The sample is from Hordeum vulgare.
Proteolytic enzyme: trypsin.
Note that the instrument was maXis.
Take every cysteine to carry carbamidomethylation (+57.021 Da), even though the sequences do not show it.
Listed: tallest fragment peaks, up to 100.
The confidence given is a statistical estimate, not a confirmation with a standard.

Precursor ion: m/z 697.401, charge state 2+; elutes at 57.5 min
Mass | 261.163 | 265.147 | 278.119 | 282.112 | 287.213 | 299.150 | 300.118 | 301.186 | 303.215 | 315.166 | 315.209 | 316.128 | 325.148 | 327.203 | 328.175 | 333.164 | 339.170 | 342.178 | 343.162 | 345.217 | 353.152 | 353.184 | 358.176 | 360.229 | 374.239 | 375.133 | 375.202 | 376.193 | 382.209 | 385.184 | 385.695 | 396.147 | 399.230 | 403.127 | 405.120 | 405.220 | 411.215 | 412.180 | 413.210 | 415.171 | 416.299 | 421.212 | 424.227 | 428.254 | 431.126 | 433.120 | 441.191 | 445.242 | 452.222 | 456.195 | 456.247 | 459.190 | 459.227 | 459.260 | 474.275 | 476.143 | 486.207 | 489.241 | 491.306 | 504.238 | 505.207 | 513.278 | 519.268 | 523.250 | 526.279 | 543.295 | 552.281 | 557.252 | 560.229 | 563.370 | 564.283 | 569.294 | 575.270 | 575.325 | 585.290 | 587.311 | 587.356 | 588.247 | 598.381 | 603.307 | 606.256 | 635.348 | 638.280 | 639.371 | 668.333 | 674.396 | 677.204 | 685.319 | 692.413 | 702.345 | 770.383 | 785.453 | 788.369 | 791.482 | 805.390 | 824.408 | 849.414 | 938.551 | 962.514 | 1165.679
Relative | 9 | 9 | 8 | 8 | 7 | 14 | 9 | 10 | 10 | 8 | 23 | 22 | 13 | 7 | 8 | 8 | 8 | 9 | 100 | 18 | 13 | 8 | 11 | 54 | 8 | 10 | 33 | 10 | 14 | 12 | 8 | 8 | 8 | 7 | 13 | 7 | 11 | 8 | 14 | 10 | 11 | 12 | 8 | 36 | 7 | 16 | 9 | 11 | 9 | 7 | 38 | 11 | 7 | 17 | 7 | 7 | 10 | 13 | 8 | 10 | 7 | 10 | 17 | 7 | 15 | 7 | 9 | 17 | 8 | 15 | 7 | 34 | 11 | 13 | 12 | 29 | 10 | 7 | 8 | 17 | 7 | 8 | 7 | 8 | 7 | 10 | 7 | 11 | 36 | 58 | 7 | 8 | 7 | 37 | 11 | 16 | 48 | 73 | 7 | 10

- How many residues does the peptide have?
  Its length is 11 residues.

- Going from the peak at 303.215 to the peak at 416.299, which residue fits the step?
  Observed difference: 113.084. Matching residue: leucine or isoleucine (L/I). Residue mass: 113.084.

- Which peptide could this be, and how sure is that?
  1) VENIFVEFLKR, probability 99%

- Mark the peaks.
  343.162	b3
938.551	y7
360.229	IFV internal
456.247	b4
791.482	y6
428.254	a4
692.413	y5
375.202	NIF internal
563.370	y4
325.148	b3-H2O
416.299	y3
303.215	y2
674.396	y5-H2O
1165.679	y9
315.166	a3
474.275	NIFV internal

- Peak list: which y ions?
  y2, y3, y4, y5, y6, y7 and y9.

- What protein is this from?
  DNA replication licensing factor MCM6 (LOC123427729, M0UEL1), residues 16 to 26.

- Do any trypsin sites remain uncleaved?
  1 altogether: after K10.

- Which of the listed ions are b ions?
  b3 and b4.